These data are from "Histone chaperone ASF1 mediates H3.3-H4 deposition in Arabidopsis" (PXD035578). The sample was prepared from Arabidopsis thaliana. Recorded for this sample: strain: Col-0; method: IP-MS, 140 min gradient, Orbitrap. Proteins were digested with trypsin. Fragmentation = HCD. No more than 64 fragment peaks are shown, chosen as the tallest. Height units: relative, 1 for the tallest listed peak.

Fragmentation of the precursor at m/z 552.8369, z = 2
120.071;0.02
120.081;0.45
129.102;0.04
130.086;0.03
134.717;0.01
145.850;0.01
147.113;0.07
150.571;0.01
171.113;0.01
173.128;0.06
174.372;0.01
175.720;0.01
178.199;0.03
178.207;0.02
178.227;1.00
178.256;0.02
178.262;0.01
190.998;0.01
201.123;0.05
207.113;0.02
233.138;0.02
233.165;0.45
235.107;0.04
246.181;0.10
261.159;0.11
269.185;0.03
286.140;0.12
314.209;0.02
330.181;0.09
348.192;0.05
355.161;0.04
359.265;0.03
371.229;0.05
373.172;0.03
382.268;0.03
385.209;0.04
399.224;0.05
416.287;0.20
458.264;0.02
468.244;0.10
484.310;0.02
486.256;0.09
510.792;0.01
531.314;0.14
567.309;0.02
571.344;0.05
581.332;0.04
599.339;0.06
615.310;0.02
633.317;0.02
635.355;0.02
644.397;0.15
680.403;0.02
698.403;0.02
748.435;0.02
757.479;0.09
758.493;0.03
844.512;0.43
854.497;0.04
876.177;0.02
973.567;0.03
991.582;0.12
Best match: IFSLIDGLVK (confidence 99%)
Modified residues: none
Calculated mass: 1103.6590 Da
Error: +0.2 ppm
Matched intensity: 60%
Bond coverage: 9 of 9
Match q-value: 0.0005
Stretches of unproven order: none
Ion assignments:
120.08	imm. F
233.17	a2
844.51	y8
416.29	y4
644.40	y6
531.31	y5
991.58	y9
286.14	internal IDG
261.16	b2
246.18	y2
330.18	b3-H2O
757.48	y7
147.11	y1
173.13	internal SL-CO
399.22	internal LIDG
348.19	b3
201.12	internal SL
385.21	internal DGLV
235.11	internal FS
129.10	y1-H2O
973.57	y9-H2O
130.09	y1-NH3
359.27	y3
314.21	internal SLI
207.11	internal FS-CO
171.11	internal GL